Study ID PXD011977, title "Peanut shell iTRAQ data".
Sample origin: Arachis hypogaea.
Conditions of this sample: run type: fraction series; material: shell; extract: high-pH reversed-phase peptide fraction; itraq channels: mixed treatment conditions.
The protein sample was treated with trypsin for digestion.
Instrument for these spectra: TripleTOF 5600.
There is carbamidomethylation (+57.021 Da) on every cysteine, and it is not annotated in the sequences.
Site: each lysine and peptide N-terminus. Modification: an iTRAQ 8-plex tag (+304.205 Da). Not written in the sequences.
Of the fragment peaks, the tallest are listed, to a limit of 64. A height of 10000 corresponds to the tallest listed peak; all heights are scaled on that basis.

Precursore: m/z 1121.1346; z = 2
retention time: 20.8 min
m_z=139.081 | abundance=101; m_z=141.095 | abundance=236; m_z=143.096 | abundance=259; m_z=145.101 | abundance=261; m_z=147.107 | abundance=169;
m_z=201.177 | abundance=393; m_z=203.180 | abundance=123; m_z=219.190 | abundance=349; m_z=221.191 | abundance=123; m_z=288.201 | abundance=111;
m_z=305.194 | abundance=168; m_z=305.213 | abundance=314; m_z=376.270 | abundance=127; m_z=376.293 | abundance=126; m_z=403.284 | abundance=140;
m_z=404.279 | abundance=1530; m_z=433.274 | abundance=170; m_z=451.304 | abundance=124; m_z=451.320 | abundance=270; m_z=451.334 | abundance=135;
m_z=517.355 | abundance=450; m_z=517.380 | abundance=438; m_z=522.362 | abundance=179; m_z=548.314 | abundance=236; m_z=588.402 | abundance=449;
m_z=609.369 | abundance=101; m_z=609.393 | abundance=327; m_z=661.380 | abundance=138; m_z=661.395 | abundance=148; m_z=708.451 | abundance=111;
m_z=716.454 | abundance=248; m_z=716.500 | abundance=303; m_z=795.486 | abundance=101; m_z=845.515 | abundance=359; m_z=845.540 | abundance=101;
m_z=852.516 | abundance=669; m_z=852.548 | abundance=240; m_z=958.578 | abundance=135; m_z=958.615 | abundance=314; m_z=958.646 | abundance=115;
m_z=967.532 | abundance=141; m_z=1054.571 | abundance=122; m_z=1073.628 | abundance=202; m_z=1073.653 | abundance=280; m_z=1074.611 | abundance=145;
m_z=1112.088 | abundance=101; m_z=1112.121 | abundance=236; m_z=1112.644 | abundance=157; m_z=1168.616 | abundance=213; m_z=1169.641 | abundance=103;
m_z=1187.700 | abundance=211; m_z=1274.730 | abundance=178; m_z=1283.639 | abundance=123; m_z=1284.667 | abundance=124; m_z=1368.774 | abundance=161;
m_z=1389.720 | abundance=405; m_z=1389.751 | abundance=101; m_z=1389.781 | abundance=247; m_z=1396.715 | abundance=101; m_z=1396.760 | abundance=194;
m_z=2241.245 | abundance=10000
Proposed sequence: VIAQEIDNSN[Deamidated]GSVSAK
Estimated confidence: confident, 99%
Formula: C81[13C]14H161N25[15N]2O34; Mass error: +19.5 ppm; Cleavages seen: 15 of 15; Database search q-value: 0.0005; Precursor neutral mass: 2240.255 Da
Peak labels:
451.320: y1
522.362: y2
609.393: y3
708.451: y4
795.486: y5
852.516: y6
967.532: y7
1054.571: y8
1168.616: y9
1283.639: y10
1396.715: y11
404.279: b1
517.355: b2
588.402: b3
716.454: b4
845.515: b5
958.578: b6
1073.628: b7
1389.720: b10
1169.641: b8-H2O
376.293: a1
1112.121: p-H2O^2+
305.213: tag ion